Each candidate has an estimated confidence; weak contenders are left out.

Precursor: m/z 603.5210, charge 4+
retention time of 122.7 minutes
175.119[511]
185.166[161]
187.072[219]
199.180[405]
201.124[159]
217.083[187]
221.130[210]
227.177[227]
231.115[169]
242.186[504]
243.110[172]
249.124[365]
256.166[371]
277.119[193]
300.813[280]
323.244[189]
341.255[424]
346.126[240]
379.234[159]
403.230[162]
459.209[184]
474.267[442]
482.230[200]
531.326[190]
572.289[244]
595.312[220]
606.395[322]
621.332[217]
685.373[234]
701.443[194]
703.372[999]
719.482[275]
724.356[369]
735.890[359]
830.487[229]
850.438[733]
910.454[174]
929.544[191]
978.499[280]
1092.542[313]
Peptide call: FTFTDSEADADVYFHFSHFK (confidence 60%)
Ions assigned:
- 249.124: b2+
- 221.130: a2+
- 231.115: b2-H2O+

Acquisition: Sample source (organism): Rattus norvegicus. Sample details: strain: Sprague-Dawley; material: liver; treatment: none (standard diet alone); dose: 0 mg/kg body weight; medium: standard diet; time: 12 weeks. Digestion of the proteins employed trypsin. Recorded with HCD fragmentation (instrument: Q Exactive).